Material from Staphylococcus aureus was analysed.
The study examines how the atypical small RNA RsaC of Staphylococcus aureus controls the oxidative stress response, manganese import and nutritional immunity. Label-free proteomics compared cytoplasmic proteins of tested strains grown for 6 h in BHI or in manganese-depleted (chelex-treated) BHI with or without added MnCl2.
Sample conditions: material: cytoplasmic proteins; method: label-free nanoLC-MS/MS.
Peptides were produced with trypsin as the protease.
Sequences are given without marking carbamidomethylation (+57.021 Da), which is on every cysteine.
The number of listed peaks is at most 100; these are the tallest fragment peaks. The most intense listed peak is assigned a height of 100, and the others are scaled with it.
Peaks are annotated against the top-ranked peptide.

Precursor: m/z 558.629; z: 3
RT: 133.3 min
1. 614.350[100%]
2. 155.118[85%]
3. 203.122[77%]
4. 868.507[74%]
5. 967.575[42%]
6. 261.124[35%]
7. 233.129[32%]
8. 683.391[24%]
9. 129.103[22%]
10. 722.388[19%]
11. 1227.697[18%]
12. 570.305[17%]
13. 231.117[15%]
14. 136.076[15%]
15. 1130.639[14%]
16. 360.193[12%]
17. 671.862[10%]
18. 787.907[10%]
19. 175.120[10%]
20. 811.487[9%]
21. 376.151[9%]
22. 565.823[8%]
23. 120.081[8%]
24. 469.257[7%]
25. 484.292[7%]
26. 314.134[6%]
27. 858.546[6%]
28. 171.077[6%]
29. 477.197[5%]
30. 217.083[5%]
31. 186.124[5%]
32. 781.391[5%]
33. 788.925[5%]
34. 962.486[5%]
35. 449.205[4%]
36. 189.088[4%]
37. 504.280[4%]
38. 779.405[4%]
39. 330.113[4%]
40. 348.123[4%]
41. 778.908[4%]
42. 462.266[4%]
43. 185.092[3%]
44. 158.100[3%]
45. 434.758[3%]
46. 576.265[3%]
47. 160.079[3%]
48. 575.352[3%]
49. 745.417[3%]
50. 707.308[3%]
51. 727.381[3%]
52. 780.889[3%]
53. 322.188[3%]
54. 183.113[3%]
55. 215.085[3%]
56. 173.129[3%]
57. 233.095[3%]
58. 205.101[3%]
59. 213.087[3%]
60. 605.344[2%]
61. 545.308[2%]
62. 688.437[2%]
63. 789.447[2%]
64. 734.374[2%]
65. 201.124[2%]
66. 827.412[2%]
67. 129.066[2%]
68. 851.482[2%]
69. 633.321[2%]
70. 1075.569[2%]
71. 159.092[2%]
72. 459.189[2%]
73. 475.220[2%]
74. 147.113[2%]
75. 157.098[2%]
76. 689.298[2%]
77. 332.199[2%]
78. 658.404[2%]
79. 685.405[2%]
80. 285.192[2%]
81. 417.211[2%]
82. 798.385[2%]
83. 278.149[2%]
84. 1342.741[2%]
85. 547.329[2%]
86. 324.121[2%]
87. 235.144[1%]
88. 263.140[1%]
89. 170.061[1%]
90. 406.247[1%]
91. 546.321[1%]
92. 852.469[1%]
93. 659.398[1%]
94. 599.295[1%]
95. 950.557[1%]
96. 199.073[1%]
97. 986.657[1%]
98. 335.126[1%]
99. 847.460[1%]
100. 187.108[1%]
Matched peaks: y10^2 at 614.350, a2 at 203.122, y7 at 868.507, y8 at 967.575, PY internal at 261.124, PY-28 internal at 233.129, y5 at 683.391, VG-28 internal at 129.103, y12^2 at 722.388, y10 at 1227.697, y4 at 570.305, b2 at 231.117, immonium Y at 136.076, y9 at 1130.639, PYV internal at 360.193, y11^2 at 671.862, y13^2 at 787.907, y1 at 175.120, y6 at 811.487, DPY internal at 376.151, y9^2 at 565.823, immonium F at 120.081, y3 at 469.257, y8^2 at 484.292, TDP internal at 314.134, TDPY internal at 477.197, TD internal at 217.083, GK internal at 186.124, TD-28 internal at 189.088, y13-18^2+i at 779.405, MTD-18 internal at 330.113, MTD internal at 348.123, y13-18^2 at 778.908, DP-28 internal at 185.092, y7^2 at 434.758, b6 at 707.308, y2 at 322.188, MT-18 internal at 215.085, MT internal at 233.095, MT-28 internal at 205.101, DP internal at 213.087, y10-18^2 at 605.344, PYVGK internal at 545.308, y7-17 at 851.482, DPYV internal at 475.220, VG internal at 157.098, b6-18 at 689.298, VGK internal at 285.192, YV-28 internal at 235.144, YV internal at 263.140, y6^2 at 406.247, y8-17 at 950.557, TD-18 internal at 199.073
Candidate sequences:
1. VMTDPYVGKLTFFR, 99%
Modifications: none; Molecular formula: C79H120N18O20S; Calculated monoisotopic mass: 1672.8647 Da; Intensity explained: 77%; Measured neutral mass: 1672.865 Da